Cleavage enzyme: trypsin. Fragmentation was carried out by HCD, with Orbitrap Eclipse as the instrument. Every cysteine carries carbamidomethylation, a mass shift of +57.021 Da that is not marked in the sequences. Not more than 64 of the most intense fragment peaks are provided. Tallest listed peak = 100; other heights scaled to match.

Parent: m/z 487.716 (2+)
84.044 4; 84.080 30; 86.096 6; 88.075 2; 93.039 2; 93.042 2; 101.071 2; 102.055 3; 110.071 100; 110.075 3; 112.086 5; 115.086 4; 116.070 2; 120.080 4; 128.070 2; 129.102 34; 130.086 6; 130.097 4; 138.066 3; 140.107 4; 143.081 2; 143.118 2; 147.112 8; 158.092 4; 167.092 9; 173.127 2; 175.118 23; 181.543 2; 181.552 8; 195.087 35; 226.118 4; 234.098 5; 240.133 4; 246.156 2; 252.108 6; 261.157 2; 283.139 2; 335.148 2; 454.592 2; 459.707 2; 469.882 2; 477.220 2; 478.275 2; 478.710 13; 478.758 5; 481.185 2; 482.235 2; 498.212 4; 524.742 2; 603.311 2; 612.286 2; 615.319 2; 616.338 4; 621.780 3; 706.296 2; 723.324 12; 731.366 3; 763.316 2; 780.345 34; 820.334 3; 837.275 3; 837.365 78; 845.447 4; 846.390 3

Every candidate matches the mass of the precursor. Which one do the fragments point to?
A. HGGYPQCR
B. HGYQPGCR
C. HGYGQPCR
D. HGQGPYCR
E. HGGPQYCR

E - HGGPQYCR.

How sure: high
Matched peaks: 84.044 (Q-NH3 immonium), 101.071 (Q immonium), 110.071 (H immonium), 112.086 (R-NH3 immonium), 158.092 (y1-NH3), 167.092 (a2), 175.118 (y1), 195.087 (b2), 226.118 (internal PQ), 234.098 (b3-H2O), 252.108 (b3), 283.139 (internal GPQ), 335.148 (y2), 477.220 (b5), 478.710 (prec-H2O²⁺), 481.185 (y3-NH3), 498.212 (y3), 706.296 (y5-NH3), 723.324 (y5), 763.316 (y6-NH3), 780.345 (y6), 820.334 (y7-NH3), 837.365 (y7)